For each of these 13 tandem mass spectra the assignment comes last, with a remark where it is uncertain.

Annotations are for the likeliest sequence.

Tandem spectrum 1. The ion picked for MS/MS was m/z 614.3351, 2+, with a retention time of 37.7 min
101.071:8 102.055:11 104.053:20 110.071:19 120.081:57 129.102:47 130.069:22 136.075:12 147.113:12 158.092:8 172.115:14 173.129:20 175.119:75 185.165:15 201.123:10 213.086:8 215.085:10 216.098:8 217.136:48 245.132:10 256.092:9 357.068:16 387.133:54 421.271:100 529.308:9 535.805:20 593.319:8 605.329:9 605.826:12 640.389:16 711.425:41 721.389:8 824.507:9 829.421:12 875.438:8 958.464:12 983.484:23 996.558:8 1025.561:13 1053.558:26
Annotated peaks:
ion	m/z
y1	175.119
y7++	421.271
y10++	535.805
b2	215.085
b4	387.133
b10	1053.558
y1-NH3	158.092
y5-NH3	640.389
y6-NH3	711.425
y7-NH3	824.507
y9-NH3	996.558
a1	130.069
a10	1025.561
precursor-H2O++	605.329
precursor-NH3++	605.826
immonium M	104.053
Rank 1: (+26.02)-MGGDIANRVLR
Estimated confidence: unlikely, 35%
Alternative assignments: none in contention

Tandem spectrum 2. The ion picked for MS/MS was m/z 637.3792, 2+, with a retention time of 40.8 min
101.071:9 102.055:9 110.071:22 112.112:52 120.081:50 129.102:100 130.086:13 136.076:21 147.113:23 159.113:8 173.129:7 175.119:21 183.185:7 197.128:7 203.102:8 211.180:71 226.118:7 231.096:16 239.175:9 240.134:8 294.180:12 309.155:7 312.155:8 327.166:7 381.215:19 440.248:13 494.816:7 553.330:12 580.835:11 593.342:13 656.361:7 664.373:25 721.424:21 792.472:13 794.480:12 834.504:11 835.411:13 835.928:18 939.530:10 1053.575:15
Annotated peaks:
ion	m/z
y1	147.113
y2	294.180
y3	381.215
y6	721.424
y7	834.504
b2	197.128
b3	312.155
b4	440.248
b5	553.330
b7	794.480
y1-H2O	129.102
y1-NH3	130.086
a1	112.112
immonium Q	101.071
immonium F	120.081
Rank 1: (+26.02)-LGDKILQVSFK
Estimated confidence: likely, 75%
Alternative assignments: none in contention

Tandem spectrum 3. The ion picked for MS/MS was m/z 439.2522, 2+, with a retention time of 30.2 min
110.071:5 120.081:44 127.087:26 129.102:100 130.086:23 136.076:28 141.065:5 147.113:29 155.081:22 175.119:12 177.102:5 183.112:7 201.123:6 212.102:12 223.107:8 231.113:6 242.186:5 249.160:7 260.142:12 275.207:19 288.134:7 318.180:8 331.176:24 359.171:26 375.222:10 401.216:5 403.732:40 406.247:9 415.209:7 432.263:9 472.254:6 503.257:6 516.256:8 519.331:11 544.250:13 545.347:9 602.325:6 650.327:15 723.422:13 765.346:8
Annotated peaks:
ion	m/z
y1	147.113
y2	275.207
y3	406.247
y4	519.331
y6	723.422
b2	155.081
b3	212.102
b4	359.171
b5	472.254
y1-H2O	129.102
y1-NH3	130.086
a2	127.087
a4	331.176
internal GFL	318.180
immonium F	120.081
Rank 1: (+26.02)-AGGFLMKK
Estimated confidence: likely, 75%
Alternative assignments: none in contention

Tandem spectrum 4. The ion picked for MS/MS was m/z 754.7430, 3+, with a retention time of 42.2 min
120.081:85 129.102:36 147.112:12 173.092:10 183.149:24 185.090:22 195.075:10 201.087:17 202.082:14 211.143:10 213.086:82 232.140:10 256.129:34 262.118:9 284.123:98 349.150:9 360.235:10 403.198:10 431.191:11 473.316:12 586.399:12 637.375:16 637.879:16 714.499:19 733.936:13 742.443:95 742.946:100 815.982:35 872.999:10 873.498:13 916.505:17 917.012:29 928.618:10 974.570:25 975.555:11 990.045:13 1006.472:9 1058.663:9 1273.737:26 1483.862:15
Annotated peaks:
ion	m/z
y2	232.140
y3	360.235
y4	473.316
y5	586.399
y6	714.499
y8	928.618
y11	1273.737
y11++	637.375
y13	1483.862
y13++	742.443
y14++	815.982
y15++	872.999
y16++	916.505
y17++	990.045
b2	213.086
b3	284.123
b4	431.191
y13-NH3++	733.936
b2-H2O	195.075
a2	185.090
a3	256.129
a4	403.198
internal PI-CO	183.149
internal SN	202.082
internal PI	211.143
internal NF	262.118
internal FSN	349.150
immonium F	120.081
y11++ isotope	637.879
y13++ isotope	742.946
y15++ isotope	873.498
y16++ isotope	917.012
Rank 1: (+26.02)-EGAFSNFPISEETIKLLKGR
Estimated confidence: probable, 90%
Alternative assignments: none in contention
Modifications: an acetaldehyde adduct on the N-terminus
Mass error: +0.7 ppm
Share of listed intensity explained: 87%

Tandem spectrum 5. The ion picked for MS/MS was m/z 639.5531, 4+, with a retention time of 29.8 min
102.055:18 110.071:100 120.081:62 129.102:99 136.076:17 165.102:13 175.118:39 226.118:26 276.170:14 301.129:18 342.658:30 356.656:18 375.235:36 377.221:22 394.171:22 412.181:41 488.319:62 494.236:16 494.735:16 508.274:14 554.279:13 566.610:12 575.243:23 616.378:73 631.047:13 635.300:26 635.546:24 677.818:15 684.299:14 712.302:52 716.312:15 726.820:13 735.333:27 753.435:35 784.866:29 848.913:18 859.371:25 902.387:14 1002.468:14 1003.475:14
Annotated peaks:
ion	m/z
y1	175.118
y3	375.235
y4	488.319
y5	616.378
y6	753.435
y6++	377.221
y11++	677.818
y12++	735.333
y13++	784.866
y14++	848.913
b4	412.181
b5	575.243
b6	712.302
b6++	356.656
b7	859.371
b8++	494.236
y9-H2O++	554.279
y12-NH3++	726.820
b4-H2O	394.171
precursor-NH3++++	635.300
internal KD(-18.01)	226.118
internal FK	276.170
internal YH	301.129
immonium E	102.055
immonium H	110.071
immonium F	120.081
immonium Y	136.076
b8++ isotope	494.735
precursor-NH3++++ isotope	635.546
Rank 1: ADKD(-18.01)YHFKVDNDENEHQLSLR
Estimated confidence: possible, 45%
Alternative assignments: AD(-18.01)KDYHFKVDNDENEHQLSLR (possible, 45%)
Same sequence; the site is what is uncertain.

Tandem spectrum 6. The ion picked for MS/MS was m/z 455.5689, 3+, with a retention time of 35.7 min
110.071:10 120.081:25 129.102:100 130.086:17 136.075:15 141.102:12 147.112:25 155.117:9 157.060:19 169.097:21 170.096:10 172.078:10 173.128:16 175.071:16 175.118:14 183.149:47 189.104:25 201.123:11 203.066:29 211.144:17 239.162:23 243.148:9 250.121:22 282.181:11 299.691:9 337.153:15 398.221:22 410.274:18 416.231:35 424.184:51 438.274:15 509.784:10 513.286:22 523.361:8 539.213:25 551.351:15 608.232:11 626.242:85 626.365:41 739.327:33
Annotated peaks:
ion	m/z
y1	147.112
y2	250.121
y3	337.153
y4	424.184
y5	539.213
y6	626.242
y7	739.327
b4	416.231
b5	513.286
b6	626.365
y1-H2O	129.102
y1-NH3	130.086
y6-H2O	608.232
b4-H2O	398.221
a2	189.104
internal AP-CO	141.102
internal SS-H2O	157.060
internal AP	169.097
internal LS-CO	173.128
internal SS	175.071
internal PI-CO	183.149
internal LS	201.123
internal SD	203.066
internal PI	211.144
internal API	282.181
internal LKAP	410.274
Rank 1: CLKAPILSDSSCK
Estimated confidence: confident, 99%
Alternative assignments: none in contention
Modifications: none
Mass error: +0.7 ppm
Share of listed intensity explained: 80%

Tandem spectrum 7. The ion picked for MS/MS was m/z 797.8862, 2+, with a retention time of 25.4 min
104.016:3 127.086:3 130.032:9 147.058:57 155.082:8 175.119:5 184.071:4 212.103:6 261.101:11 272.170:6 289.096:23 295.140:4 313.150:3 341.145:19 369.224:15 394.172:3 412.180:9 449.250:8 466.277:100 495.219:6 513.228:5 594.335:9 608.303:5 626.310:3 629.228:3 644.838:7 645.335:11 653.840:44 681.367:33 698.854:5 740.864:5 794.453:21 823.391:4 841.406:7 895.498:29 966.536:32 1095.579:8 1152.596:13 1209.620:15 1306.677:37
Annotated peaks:
ion	m/z
y1	175.119
y2	272.170
y3	369.224
y4	466.277
y5	594.335
y6	681.367
y7	794.453
y8	895.498
y9	966.536
y10	1095.579
y11	1152.596
y12	1209.620
y13	1306.677
y13++	653.840
y14++	740.864
b3	289.096
b7	629.228
y4-NH3	449.250
y13-H2O++	644.838
a3	261.101
internal PG-CO	127.086
internal PG	155.082
internal PGG	212.103
internal SQP-H2O	295.140
internal SQP	313.150
internal PGGE	341.145
internal PGGEA	412.180
internal PGGEAT	513.228
Rank 1: GGC(+71.04)PGGEATLSQPPPR
Estimated confidence: probable, 90%
Alternative assignments: none in contention
Modifications: propionamide on C3
Mass error: +0.6 ppm
Share of listed intensity explained: 80%

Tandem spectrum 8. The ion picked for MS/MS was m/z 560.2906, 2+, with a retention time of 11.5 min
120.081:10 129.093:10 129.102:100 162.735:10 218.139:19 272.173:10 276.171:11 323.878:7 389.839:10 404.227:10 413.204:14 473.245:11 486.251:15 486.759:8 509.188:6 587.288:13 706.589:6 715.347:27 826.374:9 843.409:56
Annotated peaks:
ion	m/z
y2	272.173
y4	473.245
y5	587.288
y6	715.347
y7	843.409
y8++	486.251
b2	276.171
b3	404.227
y7-NH3	826.374
y7-H2O++	413.204
immonium F	120.081
Rank 1: FKQQNSNPR at M+1
Estimated confidence: confident, 99%
Alternative assignments: none in contention
Modifications: none
Share of listed intensity explained: 51%

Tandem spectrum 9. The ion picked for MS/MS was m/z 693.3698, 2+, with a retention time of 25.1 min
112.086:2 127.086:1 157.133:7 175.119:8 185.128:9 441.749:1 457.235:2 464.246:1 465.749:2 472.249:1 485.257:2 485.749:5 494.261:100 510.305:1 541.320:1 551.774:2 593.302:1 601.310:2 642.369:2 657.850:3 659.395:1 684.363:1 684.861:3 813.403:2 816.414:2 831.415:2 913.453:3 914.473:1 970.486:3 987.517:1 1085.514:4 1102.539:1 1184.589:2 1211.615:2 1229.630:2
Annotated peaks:
ion	m/z
y1	175.119
y5	659.395
y7++	465.749
y8	987.517
y8++	494.261
y9	1102.539
y9++	551.774
y10++	601.310
y11++	657.850
b2	185.128
b11	1211.615
y4-NH3	541.320
y5-NH3	642.369
y6-NH3	816.414
y7-NH3++	457.235
y8-NH3	970.486
y8-H2O++	485.257
y8-NH3++	485.749
y9-NH3	1085.514
y10-NH3	1184.589
a2	157.133
precursor-H2O++	684.363
precursor-NH3++	684.861
immonium R-NH3	112.086
Rank 1: ALVDGPC(+71.04)TQVRR
Estimated confidence: likely, 75%
Alternative assignments: none in contention

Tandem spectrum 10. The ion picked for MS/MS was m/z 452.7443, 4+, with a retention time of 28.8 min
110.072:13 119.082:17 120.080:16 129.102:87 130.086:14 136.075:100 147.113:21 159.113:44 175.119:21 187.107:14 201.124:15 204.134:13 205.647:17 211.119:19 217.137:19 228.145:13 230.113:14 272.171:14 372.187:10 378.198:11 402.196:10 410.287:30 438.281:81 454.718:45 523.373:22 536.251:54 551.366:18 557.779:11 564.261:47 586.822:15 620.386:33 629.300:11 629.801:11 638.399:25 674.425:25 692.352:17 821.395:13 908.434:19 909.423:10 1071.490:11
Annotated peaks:
ion	m/z
y1	147.113
y2	204.134
y4	378.198
y6	564.261
y7	692.352
y8	821.395
y9	908.434
y9++	454.718
y10	1071.490
y10++	536.251
y12++	629.300
b2	228.145
b4	438.281
b5	551.366
b6	638.399
y1-H2O	129.102
y1-NH3	130.086
y2-NH3	187.107
y8-H2O++	402.196
b2-NH3	211.119
b6-H2O	620.386
a4	410.287
a5	523.373
internal IS	201.124
immonium Y	136.075
y12++ isotope	629.801
Rank 1: ARPLISVYSEKGESSGK
Estimated confidence: confident, 99%
Alternative assignments: none in contention
Modifications: none
Mass error: +0.3 ppm
Share of listed intensity explained: 75%

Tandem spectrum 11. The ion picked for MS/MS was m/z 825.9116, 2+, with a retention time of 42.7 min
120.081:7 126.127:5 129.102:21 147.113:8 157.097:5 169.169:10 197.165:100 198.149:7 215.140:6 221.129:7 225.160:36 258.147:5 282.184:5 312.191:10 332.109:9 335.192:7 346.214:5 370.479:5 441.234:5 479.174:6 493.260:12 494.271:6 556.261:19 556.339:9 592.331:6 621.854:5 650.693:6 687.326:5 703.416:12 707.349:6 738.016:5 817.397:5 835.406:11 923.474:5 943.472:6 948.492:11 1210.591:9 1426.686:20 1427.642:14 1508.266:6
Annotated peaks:
ion	m/z
y1	147.113
y3	335.192
y5	493.260
y6	592.331
y7	707.349
y8	835.406
y9	948.492
y11	1210.591
b2	225.160
b3	312.191
b4	441.234
b5	556.261
y1-H2O	129.102
a2	197.165
precursor-NH3++	817.397
internal SED	332.109
internal SEDF	479.174
immonium F	120.081
Rank 1: (+26.02)-VVSEDFLQDVSASTK
Estimated confidence: probable, 85%
Alternative assignments: none in contention
Modifications: an acetaldehyde adduct on the N-terminus
Mass error: -3.7 ppm
Share of listed intensity explained: 65%

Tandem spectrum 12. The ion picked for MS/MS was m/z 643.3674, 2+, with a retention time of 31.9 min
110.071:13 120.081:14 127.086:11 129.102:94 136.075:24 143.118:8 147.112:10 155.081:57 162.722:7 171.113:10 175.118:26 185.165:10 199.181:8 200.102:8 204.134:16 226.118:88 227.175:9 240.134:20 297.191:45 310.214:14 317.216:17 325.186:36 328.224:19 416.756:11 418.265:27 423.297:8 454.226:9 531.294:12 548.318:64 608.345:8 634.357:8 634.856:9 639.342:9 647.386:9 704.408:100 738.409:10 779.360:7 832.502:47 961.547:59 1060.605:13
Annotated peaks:
ion	m/z
y1	175.118
y4	548.318
y5	647.386
y6	704.408
y7	832.502
y7++	416.756
y8	961.547
y9	1060.605
b2	155.081
b3	226.118
b4	325.186
b5	454.226
b7	639.342
b8	738.409
y4-NH3	531.294
a2	127.086
a4	297.191
precursor-H2O++	634.357
precursor-NH3++	634.856
internal AV-CO	143.118
internal AV	171.113
internal VPL	310.214
immonium Y	136.075
Rank 1: (+26.02)-AGAVEKGVPLYR
Estimated confidence: probable, 90%
Alternative assignments: none in contention
Modifications: an acetaldehyde adduct on the N-terminus
Mass error: +1.0 ppm
Share of listed intensity explained: 70%

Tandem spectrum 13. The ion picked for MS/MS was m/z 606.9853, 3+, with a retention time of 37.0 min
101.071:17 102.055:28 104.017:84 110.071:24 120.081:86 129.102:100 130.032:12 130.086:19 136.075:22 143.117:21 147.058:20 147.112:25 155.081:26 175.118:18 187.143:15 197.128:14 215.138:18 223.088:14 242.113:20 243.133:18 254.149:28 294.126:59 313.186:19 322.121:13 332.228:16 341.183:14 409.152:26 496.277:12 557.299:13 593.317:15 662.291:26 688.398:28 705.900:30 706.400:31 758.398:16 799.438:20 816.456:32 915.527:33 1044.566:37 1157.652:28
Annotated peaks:
ion	m/z
y1	147.112
y3	332.228
y6	688.398
y7	816.456
y8	915.527
y9	1044.566
y10	1157.652
y13++	705.900
b2	322.121
b3	409.152
b6	662.291
y1-H2O	129.102
y1-NH3	130.086
a1	147.058
a2	294.126
internal PG	155.081
internal IE-CO	215.138
internal SPG	242.113
internal IE	243.133
internal PGV	254.149
internal SPGV	341.183
internal PGVIE	496.277
immonium Q	101.071
immonium E	102.055
immonium F	120.081
y13++ isotope	706.400
Rank 1: C(+71.04)FSPGVIEVQEVQGKK
Estimated confidence: likely, 75%
Alternative assignments: none in contention

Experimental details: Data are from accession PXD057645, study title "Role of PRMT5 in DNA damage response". Source species: Homo sapiens. Proteins were cut into peptides with trypsin. The peptide ions were fragmented by HCD; the mass spectrometer was Orbitrap Exploris 240.